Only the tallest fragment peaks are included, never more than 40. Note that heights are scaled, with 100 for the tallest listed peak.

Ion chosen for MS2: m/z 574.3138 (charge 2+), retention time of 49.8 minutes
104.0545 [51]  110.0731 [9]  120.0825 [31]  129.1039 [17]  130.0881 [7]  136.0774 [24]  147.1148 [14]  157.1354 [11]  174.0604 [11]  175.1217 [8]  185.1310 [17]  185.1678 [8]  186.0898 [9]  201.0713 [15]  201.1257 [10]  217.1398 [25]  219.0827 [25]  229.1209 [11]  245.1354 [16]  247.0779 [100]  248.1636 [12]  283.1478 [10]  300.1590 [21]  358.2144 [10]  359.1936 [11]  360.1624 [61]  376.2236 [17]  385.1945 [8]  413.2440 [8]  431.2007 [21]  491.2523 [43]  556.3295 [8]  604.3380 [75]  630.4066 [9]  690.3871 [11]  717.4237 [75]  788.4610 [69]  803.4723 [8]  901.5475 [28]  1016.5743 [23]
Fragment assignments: 147.1148 -> y(1) | 248.1636 -> y(2) | 376.2236 -> y(3) | 491.2523 -> y(4) | 604.3380 -> y(5) | 717.4237 -> y(6) | 788.4610 -> y(7) | 901.5475 -> y(8) | 1016.5743 -> y(9) | 247.0779 -> b(2) | 360.1624 -> b(3) | 431.2007 -> b(4) | 129.1039 -> y(1)-H2O | 130.0881 -> y(1)-NH3 | 358.2144 -> y(3)-H2O | 359.1936 -> y(3)-NH3 | 219.0827 -> a(2) | 157.1354 -> int. LA-CO | 185.1310 -> int. LA | 201.1257 -> int. DL-CO | 229.1209 -> int. DL | 300.1590 -> int. DLA | 413.2440 -> int. DLAI | 104.0545 -> immonium M
Rank 1: MDLAIIDQTK (firm)
Formula: C49H86N12O17S
Calculated mass: 1146.5955 Da
Precursor mass error: +15.3 ppm
Measured neutral mass: 1146.613 Da
Order not shown by the fragments: none

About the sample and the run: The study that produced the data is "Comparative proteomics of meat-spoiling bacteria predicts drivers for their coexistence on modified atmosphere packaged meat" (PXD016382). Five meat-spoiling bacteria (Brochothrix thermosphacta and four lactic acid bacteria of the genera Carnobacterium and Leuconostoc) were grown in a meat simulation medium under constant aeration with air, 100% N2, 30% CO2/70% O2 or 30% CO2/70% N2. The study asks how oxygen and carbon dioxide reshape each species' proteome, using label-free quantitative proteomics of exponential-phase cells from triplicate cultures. The sample: material: bacterial cells; medium: meat simulation medium; time: exponential growth phase. The digest was prepared with trypsin. The spectra come from Q Exactive HF-X, and fragmentation was by HCD.